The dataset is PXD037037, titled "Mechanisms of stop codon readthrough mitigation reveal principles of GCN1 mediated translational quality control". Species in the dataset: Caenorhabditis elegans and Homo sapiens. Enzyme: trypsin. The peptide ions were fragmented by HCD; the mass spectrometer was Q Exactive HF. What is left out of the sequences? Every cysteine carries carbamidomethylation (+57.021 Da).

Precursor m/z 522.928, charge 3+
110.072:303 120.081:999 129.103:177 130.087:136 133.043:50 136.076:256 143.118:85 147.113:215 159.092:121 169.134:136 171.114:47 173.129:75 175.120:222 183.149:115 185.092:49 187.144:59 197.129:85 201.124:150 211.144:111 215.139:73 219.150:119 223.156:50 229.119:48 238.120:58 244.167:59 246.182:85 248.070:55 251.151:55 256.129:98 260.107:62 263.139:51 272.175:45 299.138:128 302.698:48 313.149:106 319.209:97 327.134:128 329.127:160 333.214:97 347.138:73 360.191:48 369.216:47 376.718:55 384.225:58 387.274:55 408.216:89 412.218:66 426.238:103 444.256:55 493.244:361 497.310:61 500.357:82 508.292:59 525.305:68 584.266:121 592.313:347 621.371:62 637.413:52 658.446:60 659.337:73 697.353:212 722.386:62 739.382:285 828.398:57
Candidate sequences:
  LPSAGVGDMFVCSVK (prob. 0.99)
Explained intensity: 56%
Bond coverage: 11 of 14
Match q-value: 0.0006
Organism: Caenorhabditis elegans
Order taken from the database: L1-P2, S3-A4, G7-D8
Fragment assignments:
m/z 147.113: y1
m/z 246.182: y2
m/z 333.214: y3
m/z 493.244: y4
m/z 592.313: y5
m/z 739.382: y6
m/z 211.144: b2
m/z 369.216: b4
m/z 426.238: b5
m/z 525.305: b6
m/z 697.353: b8
m/z 828.398: b9
m/z 129.103: y1-H2O
m/z 130.087: y1-NH3
m/z 238.120: y4-H2O++
m/z 183.149: a2
m/z 497.310: a6
m/z 185.092: int PS
m/z 248.070: int CS
m/z 256.129: int PSA
m/z 260.107: int VC
m/z 313.149: int PSAG
m/z 329.127: int VCS-H2O
m/z 347.138: int VCS
m/z 412.218: int PSAGV
m/z 120.081: Imm-F
m/z 133.043: Imm-C(cam)